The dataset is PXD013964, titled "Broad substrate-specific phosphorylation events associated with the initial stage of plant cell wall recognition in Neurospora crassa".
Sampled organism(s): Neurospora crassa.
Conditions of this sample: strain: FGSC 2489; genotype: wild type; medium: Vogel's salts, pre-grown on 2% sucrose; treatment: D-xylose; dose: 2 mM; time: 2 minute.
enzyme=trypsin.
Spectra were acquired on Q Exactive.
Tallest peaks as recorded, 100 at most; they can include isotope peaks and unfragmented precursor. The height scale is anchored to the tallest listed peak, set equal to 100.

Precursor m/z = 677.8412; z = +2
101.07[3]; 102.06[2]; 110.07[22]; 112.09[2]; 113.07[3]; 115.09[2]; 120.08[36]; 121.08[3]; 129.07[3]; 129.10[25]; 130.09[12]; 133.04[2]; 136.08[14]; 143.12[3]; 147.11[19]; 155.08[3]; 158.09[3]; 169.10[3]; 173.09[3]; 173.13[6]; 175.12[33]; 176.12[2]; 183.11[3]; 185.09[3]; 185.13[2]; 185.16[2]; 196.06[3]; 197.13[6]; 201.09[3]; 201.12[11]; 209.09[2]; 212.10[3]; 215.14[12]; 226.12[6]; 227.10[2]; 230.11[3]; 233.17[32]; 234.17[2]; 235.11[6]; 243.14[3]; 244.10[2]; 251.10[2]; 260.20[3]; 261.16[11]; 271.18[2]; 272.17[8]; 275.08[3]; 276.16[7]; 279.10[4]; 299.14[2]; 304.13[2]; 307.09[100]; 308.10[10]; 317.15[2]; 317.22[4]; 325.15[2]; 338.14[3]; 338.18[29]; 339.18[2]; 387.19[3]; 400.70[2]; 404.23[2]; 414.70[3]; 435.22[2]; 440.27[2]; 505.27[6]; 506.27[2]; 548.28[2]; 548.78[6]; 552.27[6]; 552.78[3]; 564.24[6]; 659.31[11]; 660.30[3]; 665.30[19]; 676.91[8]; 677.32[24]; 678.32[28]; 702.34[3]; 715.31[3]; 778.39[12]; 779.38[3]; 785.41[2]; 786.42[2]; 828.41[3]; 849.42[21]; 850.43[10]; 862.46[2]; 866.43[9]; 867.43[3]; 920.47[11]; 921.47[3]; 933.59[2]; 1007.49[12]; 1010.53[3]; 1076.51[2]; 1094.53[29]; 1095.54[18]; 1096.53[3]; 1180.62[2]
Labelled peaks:
immonium R-NH3: 112.09
immonium F: 120.08
immonium F+i: 121.08
immonium C(cam): 133.04
y1-NH3: 158.09
y1: 175.12
y1+i: 176.12
internal SAA-H2O: 212.10
internal SAA: 230.11
a2: 233.17
a2+i: 234.17
b2: 261.16
internal SSAA: 317.15
y4-NH3: 387.19
y4: 404.23
y5: 505.27
b5: 506.27
y6: 665.30
y7: 778.39
y8: 849.42
y8+i: 850.43
y9: 920.47
y9+i: 921.47
y10: 1007.49
y11-H2O: 1076.51
y11: 1094.53
y11+i: 1095.54
Best candidate: IFSSAALC[Carbamidomethyl]TSAAR (almost certain)
Elemental formula: C57H95N17O19S | Precursor mass error: -2.4 ppm | Intensity explained: 35% | Backbone bonds with an ion: 9 of 12 | Protein: Fungal specific transcription factor domain-containing protein (NCU01478, Q7RXV3) | Residues: 627-639 | Measured neutral mass: 1353.668 Da | Stretches of unproven order: I1-F2, S10-A12